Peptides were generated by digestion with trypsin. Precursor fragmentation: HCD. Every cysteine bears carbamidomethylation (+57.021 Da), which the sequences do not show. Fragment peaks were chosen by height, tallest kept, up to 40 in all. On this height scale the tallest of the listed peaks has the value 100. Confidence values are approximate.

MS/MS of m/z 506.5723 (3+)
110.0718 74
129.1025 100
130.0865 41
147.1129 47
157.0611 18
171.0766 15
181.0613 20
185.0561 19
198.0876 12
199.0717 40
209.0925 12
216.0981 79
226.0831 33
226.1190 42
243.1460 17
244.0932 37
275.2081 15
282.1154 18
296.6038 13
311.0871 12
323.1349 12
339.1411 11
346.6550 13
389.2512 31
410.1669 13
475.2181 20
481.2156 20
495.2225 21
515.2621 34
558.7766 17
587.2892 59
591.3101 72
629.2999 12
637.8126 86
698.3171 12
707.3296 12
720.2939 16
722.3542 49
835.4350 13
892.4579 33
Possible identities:
1. NETGSHGLMSDNKK 99%
Molecular formula: C60H100N20O24S
Explained intensity: 71%
Backbone bonds with an ion: 11 of 13
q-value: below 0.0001
Observed mass: 1516.695 Da
Order not fixed by the main ion series: N1-E2, S10-D11
Fragment assignments:
mz,ion
110.07,H immonium
129.10,y1-18
130.09,y1-17
147.11,y1
216.10,a2
226.08,b2-18
243.15,internal-NK
244.09,b2
275.21,y2
339.14,internal-GSHG
389.25,y3
515.26,y9^2+
558.78,y10^2+
587.29,y11^2+
591.31,y5
629.30,y12-17^2+
637.81,y12^2+
722.35,y6
835.44,y7
892.46,y8